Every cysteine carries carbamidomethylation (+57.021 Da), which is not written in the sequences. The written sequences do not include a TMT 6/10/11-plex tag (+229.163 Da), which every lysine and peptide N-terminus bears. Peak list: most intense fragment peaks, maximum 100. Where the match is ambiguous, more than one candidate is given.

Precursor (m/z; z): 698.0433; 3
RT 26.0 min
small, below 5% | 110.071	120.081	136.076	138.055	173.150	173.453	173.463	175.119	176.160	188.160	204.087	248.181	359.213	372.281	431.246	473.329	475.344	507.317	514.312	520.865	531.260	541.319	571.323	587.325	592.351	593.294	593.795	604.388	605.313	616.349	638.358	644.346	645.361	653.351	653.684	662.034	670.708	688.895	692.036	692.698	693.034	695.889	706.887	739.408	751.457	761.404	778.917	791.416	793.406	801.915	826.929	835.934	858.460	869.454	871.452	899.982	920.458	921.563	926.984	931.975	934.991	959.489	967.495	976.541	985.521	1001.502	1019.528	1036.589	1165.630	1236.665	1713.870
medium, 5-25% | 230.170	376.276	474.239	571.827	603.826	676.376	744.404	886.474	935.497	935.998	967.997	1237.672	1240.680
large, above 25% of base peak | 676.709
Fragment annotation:
376.276: y1 +K
507.317: y2 +M
638.358: y3 +M
739.408: y4 +T
886.474: y5 +F
1001.502: y6 +D
744.404: y8++ +KE
801.915: y9++ +D
858.460: y10++ +L
605.313: b3 +M[Oxidation]LD
603.826: b6++ +KED
793.406: b9++ +FTM
869.454: y5-NH3
541.319: b3-CH4SO
676.709: parent-CH4SO+++
692.036: parent-H2O+++
120.081: imm(F)
230.170: cleaved tag
Ranked matches:
1. M[Oxidation]LDKEDFTMMK, 0.99
Mods: oxidation on M1; Calculated mass: 2091.1023 Da; Share of listed intensity explained: 47%; Bond coverage: 9 of 10; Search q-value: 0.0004; From protein: Glycogen [starch] synthase, muscle (GYS1, P13807); Location: 419-429; Species: Homo sapiens; Neutral mass: 2091.108 Da

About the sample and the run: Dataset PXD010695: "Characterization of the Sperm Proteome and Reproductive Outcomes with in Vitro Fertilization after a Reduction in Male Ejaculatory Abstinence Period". Derived from Homo sapiens. Experimental condition: material: sperm from semen; clinical group: normal. Proteins were proteolysed with trypsin. Data were collected with HCD fragmentation on Orbitrap Fusion.